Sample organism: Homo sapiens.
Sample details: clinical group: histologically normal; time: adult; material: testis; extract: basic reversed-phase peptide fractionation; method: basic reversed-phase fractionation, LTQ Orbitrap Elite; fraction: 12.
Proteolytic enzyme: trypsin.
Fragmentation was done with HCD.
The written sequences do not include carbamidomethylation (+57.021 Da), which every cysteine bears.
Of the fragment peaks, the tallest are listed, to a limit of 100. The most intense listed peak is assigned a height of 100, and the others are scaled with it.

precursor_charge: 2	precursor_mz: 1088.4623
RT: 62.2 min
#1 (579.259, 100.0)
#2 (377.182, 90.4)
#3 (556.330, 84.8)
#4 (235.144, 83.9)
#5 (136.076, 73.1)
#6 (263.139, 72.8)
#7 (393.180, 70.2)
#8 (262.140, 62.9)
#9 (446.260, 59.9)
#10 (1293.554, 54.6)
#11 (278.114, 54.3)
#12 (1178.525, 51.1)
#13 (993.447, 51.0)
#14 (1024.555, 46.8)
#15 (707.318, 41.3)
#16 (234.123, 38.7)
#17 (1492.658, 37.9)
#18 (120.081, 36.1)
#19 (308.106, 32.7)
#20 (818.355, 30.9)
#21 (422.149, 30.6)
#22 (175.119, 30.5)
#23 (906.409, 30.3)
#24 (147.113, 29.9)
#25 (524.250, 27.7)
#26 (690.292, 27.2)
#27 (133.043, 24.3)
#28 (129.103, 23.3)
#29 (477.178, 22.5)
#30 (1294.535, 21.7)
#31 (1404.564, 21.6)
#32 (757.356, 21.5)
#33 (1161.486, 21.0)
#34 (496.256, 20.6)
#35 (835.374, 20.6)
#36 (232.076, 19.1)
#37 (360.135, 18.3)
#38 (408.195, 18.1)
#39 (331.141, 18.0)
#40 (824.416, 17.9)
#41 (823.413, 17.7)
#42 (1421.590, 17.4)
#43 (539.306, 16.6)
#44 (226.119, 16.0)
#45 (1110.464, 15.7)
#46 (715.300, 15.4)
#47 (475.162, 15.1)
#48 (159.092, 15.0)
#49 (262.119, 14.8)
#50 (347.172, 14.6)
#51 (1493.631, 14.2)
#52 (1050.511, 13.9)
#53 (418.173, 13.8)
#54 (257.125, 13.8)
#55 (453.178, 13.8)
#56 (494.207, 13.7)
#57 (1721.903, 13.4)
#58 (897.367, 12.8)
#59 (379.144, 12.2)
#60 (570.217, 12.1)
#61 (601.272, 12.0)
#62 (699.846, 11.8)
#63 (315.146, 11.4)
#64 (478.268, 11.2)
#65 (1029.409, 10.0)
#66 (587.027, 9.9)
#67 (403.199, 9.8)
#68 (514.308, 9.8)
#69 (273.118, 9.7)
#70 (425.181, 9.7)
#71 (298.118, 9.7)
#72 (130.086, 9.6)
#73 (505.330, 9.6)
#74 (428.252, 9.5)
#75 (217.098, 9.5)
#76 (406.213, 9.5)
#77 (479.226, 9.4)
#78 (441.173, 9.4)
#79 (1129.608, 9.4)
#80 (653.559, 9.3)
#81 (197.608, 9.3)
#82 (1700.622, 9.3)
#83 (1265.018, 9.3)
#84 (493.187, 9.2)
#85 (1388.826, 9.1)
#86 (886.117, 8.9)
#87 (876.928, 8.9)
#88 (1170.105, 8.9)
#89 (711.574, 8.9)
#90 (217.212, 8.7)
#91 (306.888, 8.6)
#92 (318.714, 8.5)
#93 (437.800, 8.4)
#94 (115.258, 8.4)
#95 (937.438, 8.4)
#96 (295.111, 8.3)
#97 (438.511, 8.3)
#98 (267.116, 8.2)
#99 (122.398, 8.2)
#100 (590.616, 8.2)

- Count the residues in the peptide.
  Number of residues: 18.

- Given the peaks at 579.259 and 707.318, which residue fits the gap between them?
  The interval measures 128.059 and matches glutamine (Q), residue mass 128.059.

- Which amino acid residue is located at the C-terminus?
  That is lysine (K).

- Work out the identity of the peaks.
  120.08,F immonium
129.10,y1-H2O
130.09,y1-NH3
133.04,C(cam) immonium
136.08,Y immonium
147.11,y1
159.09,W immonium
232.08,int. CA
234.12,int. NF-CO
235.14,a2
257.13,int. QQ
262.12,int. NF
262.14,y2
263.14,b2
273.12,int. GQS
278.11,int. YN
308.11,int. FC
315.15,int. QW
360.14,int. CAQ
377.18,b3
379.14,int. FCA
393.18,y3
422.15,int. NFC
425.18,int. YNF
475.16,int. CAQD
493.19,int. NFCA
496.26,a4
524.25,b4
579.26,y4
690.29,y5-NH3
707.32,y5
818.36,y6-NH3
835.37,y6
906.41,y7
993.45,y8
1178.53,y10
1293.55,y11
1492.66,y13

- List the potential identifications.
    VYNFCAQDGQSAQQWMDK	confident, 99%

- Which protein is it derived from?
  Myotubularin-related protein 13 (SBF2, Q86WG5), residues 1824 to 1841.

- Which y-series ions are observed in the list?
  y1, y2, y3, y4, y5, y6, y7, y8, y10, y11 and y13.

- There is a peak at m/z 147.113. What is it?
  m/z 147.113 = y1; the last residue (K), charge 1+.